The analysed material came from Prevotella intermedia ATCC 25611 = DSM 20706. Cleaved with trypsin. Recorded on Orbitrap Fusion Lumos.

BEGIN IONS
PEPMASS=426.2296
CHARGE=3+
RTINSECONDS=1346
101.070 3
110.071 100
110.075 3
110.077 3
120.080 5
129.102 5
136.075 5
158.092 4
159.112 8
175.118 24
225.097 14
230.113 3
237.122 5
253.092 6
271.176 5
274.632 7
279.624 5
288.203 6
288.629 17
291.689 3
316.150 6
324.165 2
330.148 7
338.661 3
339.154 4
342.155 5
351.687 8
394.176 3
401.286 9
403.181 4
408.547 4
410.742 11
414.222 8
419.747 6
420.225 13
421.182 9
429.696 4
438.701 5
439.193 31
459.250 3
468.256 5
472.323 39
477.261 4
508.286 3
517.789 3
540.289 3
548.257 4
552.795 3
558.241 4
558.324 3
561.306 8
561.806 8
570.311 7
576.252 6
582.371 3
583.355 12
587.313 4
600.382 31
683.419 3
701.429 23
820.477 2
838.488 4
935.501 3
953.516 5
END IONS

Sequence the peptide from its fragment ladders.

The precursor sits at m/z 426.2296 with charge 3+, so the neutral mass is 1275.667 Da.

Here is the y series, read from the C-terminus and starting from water plus a proton (19.018):
y1 175.118: +156.100 = R
y2 288.203: +113.085 = L/I
y3 401.286: +113.083 = L/I
y4 472.323: +71.037 = A
y5 600.382: +128.059 = Q
y6 701.429: +101.047 = T
y7 838.488: +137.059 = H
y8 953.516: +115.028 = D
How far from the last y ion to MH+? 323.16 = an unassigned stretch

From a start of one proton (1.007), the b ions read from the N-terminal end:
b2 225.097: +224.090 = perhaps H + S (order unknown)
b3 324.165: +99.068 = V
b4 439.193: +115.028 = D
b5 576.252: +137.059 = H

Putting the steps together: {224.090}VDHTQALLR. This is not a full sequence. Read L as L or I.

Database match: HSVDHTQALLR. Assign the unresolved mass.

224.090: HS, 224.091 by calculation
Whole peptide: calculated 1275.668 Da, measured 1275.667.

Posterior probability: 99%
Fragment assignments:
* 110.07 = immonium H
* 472.32 = y4
* 439.19 = b4
* 600.38 = y5
* 175.12 = y1
* 701.43 = y6
* 288.63 = b5(2+)
* 225.10 = b2
* 420.23 = prec-H2O(3+)
* 583.36 = y5-NH3
* 410.74 = y7-H2O(2+)
* 401.29 = y3
* 421.18 = b4-H2O
* 561.81 = y10-H2O(2+) M+1
* 561.31 = y10-H2O(2+)
* 330.15 = b6-H2O(2+)
* 570.31 = y10(2+)
* 253.09 = DH internal
* 419.75 = y7(2+)
* 576.25 = b5
* 288.20 = y2
* 468.26 = y8-H2O(2+)
* 953.52 = y8
* 279.62 = b5-H2O(2+)
* 271.18 = y2-NH3
* 438.70 = b8(2+)
* 548.26 = a5
* 158.09 = y1-NH3
* 477.26 = y8(2+)
* 339.15 = b6(2+)
* 838.49 = y7
* 429.70 = b8-H2O(2+)
* 558.24 = b5-H2O
* 403.18 = b7(2+)
* 517.79 = y9-H2O(2+)
* 683.42 = y6-H2O
* 394.18 = b7-H2O(2+)
* 101.07 = immonium Q
* 230.11 = TQ internal
* 935.50 = y8-H2O
* 324.17 = b3
* 820.48 = y7-H2O